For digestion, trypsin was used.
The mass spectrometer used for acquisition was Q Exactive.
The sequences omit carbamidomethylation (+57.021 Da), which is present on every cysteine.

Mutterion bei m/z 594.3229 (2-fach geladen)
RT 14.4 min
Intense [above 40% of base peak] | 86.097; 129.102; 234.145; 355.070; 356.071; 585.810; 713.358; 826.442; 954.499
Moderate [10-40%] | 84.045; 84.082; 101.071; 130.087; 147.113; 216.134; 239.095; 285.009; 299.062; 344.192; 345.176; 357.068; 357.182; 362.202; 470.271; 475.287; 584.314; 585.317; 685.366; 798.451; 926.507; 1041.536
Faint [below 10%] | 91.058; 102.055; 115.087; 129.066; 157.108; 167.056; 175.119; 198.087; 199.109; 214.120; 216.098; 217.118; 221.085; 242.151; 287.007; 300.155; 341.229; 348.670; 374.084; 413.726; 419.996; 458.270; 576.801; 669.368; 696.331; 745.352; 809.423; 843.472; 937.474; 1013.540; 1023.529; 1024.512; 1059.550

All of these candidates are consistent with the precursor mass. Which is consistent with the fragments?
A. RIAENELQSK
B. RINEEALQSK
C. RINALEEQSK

A, peptide RIAENELQSK.

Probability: 0.99
Assignments: 147.11 y1, 234.15 y2, 362.20 y3, 475.29 y4, 341.23 b3, 470.27 b4, 584.31 b5, 713.36 b6, 357.18 b6^2, 826.44 b7, 413.73 b7^2, 954.50 b8, 1041.54 b9, 129.10 y1-H2O, 130.09 y1-NH3, 216.13 y2-H2O, 217.12 y2-NH3, 344.19 y3-H2O, 345.18 y3-NH3, 696.33 b6-NH3, 348.67 b6-NH3^2, 937.47 b8-NH3, 1023.53 b9-H2O, 1024.51 b9-NH3, 685.37 a6, 798.45 a7, 926.51 a8, 1013.54 a9, 585.32 precursor-H2O^2, 585.81 precursor-NH3^2, 198.09 int. QS-H2O, 216.10 int. QS, 242.15 int. LQ, 84.05 immonium E-H2O, 84.08 immonium K-NH3, 86.10 immonium L/I, 101.07 immonium Q, 102.06 immonium E